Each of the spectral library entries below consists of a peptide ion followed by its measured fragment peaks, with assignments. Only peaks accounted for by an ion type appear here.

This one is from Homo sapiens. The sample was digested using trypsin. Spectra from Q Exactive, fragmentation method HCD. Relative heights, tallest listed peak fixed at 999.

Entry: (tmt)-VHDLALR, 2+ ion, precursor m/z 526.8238
Mz:230.1702, h:999, ann:tag ion
Mz:472.3245, h:675, ann:y4
Mz:175.1190, h:670, ann:y1
Mz:581.3248, h:588, ann:b3
Mz:724.4104, h:276, ann:y6
Mz:329.2385, h:243, ann:b1
Mz:301.2438, h:234, ann:a1
Mz:765.4465, h:225, ann:b5
Mz:347.7077, h:211, ann:b4 2+
Mz:694.4087, h:191, ann:b4
Mz:158.0924, h:148, ann:y1-NH3
Mz:271.1763, h:132, ann:y2-NH3
Mz:383.2263, h:123, ann:b5 2+
Mz:587.3527, h:120, ann:y5
Mz:253.0933, h:119, ann:int(HD)
Mz:466.2974, h:111, ann:b2
Mz:366.1770, h:67, ann:int(HDL)
Mz:437.2140, h:62, ann:int(HDLA)
Mz:288.2025, h:62, ann:y2
Mz:157.1335, h:51, ann:int(LA-CO)
Mz:707.3835, h:49, ann:y6-NH3
Mz:362.7085, h:48, ann:y6 2+
Mz:359.2411, h:48, ann:y3
Mz:737.4538, h:38, ann:a5
Mz:185.1285, h:38, ann:int(LA)
Mz:342.2141, h:25, ann:y3-NH3
Assignment confidence: 99%